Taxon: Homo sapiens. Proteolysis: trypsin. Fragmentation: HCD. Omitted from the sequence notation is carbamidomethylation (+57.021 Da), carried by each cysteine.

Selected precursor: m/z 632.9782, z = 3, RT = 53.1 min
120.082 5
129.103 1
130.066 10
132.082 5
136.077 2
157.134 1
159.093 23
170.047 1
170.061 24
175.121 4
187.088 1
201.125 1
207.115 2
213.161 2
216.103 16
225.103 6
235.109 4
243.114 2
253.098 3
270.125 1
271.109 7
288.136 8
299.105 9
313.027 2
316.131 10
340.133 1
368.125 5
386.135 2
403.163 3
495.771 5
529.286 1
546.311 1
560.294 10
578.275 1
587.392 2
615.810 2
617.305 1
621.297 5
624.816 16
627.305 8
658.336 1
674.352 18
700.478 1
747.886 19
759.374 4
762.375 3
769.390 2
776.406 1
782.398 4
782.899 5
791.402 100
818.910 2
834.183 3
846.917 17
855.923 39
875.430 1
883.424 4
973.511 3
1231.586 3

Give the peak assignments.
* 120.082 = immonium F
* 159.093 = immonium W
* 175.121 = y1
* 207.115 = int. SF-28
* 235.109 = int. SF
* 288.136 = a2
* 316.131 = b2
* 403.163 = b3
* 495.771 = y8^2
* 529.286 = y4-17
* 546.311 = y4
* 560.294 = y9^2
* 615.810 = y10-18^2
* 624.816 = y10^2
* 627.305 = parent-17^3
* 658.336 = y5-17
* 674.352 = y11^2
* 747.886 = y12^2
* 759.374 = y6-17
* 776.406 = y6
* 782.398 = y13-18^2
* 782.899 = y13-18^2 M+1
* 791.402 = y13^2
* 846.917 = y14-18^2
* 855.923 = y14^2
* 973.511 = y8-17

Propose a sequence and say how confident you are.
WESFVEETLTETNRR, firm

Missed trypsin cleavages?
Missed after R14; count 1.

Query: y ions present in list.
y1, y4, y6, y8, y9, y10, y11, y12, y13 and y14.

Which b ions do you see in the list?
b2 and b3.

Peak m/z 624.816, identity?
m/z 624.816: y10^2, the last 10 residues (EETLTETNRR), charge 2+.